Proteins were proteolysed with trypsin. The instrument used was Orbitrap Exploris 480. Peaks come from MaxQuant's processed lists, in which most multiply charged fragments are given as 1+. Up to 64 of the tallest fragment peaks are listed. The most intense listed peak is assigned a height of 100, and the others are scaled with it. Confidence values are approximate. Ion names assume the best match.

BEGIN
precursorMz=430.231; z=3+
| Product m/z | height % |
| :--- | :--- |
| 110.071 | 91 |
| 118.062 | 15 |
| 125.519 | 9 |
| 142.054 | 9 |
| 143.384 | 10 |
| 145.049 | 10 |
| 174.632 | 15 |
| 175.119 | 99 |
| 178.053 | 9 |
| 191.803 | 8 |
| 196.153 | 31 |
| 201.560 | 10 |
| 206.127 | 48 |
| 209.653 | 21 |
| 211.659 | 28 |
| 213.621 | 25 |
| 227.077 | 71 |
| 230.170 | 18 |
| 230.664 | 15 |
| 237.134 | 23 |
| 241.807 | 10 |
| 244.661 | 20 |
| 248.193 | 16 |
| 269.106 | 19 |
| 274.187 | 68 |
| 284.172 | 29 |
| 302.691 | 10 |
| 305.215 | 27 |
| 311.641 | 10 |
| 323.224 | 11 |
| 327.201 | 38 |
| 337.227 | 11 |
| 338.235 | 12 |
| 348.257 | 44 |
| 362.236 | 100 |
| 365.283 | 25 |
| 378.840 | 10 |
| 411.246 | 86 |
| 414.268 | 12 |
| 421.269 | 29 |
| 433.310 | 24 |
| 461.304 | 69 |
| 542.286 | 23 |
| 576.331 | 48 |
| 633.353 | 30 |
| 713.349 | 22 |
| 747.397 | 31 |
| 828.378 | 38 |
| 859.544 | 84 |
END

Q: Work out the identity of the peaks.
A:
* 175.119 = y1 +R
* 274.187 = y2 +V
* 411.246 = y3 +H
* 206.127 = y3++
* 542.286 = y4 +M
* 713.349 = y6 +GN
* 828.378 = y7 +D
* 362.236 = b1 +[+304.2071]-G
* 461.304 = b2 +V
* 576.331 = b3 +D
* 633.353 = b4 +G
* 747.397 = b5 +N
* 433.310 = a2
* 237.134 = int. HV
* 269.106 = int. MH
* 110.071 = H immonium
* 305.215 = cleaved tag

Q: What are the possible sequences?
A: [+304.2071]-GVDGNMHVR (confidence 0.99)

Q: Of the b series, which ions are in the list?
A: b1, b2, b3, b4 and b5.

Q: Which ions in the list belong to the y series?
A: y1, y2, y3, y4, y6 and y7.